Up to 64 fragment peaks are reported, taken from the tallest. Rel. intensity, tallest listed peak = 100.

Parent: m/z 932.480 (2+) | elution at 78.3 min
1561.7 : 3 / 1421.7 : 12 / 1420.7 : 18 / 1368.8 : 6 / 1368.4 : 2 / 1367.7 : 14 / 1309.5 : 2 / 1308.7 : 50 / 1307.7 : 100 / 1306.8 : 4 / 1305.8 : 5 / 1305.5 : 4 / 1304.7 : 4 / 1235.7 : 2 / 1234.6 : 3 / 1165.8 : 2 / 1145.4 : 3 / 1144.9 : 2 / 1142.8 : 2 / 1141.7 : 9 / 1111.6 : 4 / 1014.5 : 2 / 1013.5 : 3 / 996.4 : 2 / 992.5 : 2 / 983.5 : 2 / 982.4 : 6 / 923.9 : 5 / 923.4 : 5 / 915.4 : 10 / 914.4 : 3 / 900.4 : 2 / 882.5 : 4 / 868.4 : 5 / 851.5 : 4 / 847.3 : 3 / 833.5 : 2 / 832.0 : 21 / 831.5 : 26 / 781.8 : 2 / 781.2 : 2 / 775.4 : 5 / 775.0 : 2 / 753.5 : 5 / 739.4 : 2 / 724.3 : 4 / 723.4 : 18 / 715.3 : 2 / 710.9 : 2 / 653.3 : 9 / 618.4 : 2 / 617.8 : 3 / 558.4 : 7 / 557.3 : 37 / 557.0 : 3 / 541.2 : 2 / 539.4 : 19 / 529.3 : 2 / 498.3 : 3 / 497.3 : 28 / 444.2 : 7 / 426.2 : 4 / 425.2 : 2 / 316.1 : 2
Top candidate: SDLKLPVEMQPEPPGAR
Reliability: 0.99
Mods: none; Molecular formula: C81H134N22O26S; Monoisotopic mass: 1862.9560 Da; Intensity explained: 74%; Backbone bonds with an ion: 10 of 16; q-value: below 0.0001; Observed mass: 1862.945 Da; Order not shown by the fragments: S1-D2, P6-V7, P11-E12, G15-R17
Peak identities: 316.1 (b3) | 444.2 (b4) | 497.3 (y5) | 498.3 (y5 M+1) | 529.3 (a5) | 539.4 (b5-H2O) | 557.3 (b5) | 558.4 (b5 M+1) | 710.9 (y13++) | 723.4 (y7) | 724.3 (y7 M+1) | 753.5 (b7) | 831.5 (y15++) | 833.5 (y8-H2O) | 851.5 (y8) | 882.5 (b8) | 982.4 (y9) | 983.5 (y9 M+1) | 1013.5 (b9) | 1014.5 (b9 M+1) | 1111.6 (y10) | 1141.7 (b10) | 1142.8 (b10 M+1) | 1307.7 (y12) | 1308.7 (y12 M+1) | 1367.7 (b12) | 1420.7 (y13) | 1421.7 (y13 M+1) | 1561.7 (b14)

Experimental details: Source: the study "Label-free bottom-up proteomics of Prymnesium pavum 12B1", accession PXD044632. The sample was taken from Prymnesium parvum. The sample: strain: 12B1; material: lyophilized cell pellet; extract: tryptic peptides (urea/SDS lysate). Digestion: trypsin. Setup: Orbitrap Fusion, CID. Expect fragment mass errors of up to 0.5 m/z.